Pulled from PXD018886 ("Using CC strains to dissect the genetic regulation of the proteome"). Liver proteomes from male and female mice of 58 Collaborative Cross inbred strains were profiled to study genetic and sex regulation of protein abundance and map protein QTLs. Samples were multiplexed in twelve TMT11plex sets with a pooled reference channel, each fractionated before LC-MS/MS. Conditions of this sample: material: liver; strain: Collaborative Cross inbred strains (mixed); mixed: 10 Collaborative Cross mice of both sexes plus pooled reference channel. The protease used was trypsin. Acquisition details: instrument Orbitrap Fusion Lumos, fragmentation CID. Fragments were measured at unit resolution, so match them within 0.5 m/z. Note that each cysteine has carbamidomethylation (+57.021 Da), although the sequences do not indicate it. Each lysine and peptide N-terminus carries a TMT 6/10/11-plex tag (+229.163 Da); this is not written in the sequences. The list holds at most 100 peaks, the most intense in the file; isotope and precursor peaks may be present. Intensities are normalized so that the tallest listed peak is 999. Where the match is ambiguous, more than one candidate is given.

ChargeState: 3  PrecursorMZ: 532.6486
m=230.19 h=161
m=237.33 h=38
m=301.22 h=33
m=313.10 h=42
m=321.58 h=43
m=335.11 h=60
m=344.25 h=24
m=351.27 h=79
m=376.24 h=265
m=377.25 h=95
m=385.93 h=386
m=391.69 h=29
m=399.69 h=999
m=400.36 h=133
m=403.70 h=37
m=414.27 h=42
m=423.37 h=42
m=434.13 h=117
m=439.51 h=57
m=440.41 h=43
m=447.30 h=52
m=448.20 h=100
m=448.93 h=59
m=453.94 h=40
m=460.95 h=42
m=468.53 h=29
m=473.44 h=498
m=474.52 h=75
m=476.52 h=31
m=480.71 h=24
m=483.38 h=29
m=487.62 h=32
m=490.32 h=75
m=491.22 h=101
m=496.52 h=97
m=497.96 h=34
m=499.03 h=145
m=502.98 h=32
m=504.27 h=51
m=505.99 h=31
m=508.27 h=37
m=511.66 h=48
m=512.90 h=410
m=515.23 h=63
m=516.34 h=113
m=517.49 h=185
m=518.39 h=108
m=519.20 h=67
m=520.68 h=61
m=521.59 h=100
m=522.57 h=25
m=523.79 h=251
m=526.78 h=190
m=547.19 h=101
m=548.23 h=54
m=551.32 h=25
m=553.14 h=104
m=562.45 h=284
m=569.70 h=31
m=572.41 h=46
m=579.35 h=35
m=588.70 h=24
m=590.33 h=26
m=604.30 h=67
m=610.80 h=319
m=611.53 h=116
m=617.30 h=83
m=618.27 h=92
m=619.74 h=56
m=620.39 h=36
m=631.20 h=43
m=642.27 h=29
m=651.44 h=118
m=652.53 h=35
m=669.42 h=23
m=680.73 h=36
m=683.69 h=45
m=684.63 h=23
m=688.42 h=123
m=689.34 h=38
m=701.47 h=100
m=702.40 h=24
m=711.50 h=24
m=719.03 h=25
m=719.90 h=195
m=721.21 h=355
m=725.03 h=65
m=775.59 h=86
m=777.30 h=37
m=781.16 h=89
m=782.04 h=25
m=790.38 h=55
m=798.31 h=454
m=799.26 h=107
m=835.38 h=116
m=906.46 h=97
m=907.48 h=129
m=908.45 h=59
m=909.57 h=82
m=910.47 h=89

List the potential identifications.
RPWEPPLDK
Probability: 99%

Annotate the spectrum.
376.24 [y1]; 491.22 [y2]; 604.30 [y3]; 701.47 [y4]; 385.93 [b1]; 669.42 [b3]; 448.20 [b5++]; 496.52 [b6++]; 553.14 [b7++]; 610.80 [b8++]; 399.69 [y5++ or b4++]; 798.31 [y5 or b4]; 526.78 [precursor-H2O+++]; 377.25 [y1 isotope]; 702.40 [y4 isotope]